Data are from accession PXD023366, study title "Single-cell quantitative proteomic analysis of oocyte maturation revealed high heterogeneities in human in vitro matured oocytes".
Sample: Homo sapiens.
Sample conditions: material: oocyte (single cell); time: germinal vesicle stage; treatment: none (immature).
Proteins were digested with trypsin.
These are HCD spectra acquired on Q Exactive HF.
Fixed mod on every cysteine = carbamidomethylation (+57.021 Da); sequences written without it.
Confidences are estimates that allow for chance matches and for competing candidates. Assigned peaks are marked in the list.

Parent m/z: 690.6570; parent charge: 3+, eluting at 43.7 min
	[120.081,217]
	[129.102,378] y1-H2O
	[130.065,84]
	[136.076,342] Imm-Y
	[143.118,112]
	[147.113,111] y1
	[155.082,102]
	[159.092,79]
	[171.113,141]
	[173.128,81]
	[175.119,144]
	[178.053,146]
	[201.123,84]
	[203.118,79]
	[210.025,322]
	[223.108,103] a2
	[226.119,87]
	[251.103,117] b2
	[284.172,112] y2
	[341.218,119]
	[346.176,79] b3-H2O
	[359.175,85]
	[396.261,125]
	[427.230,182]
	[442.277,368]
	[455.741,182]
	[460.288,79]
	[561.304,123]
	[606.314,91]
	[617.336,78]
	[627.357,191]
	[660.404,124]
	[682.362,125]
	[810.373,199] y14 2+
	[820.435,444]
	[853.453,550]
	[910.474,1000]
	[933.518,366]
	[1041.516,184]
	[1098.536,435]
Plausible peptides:
  YSLSPGIGYM[Oxidation]IQDTEDHK (prob. 0.60)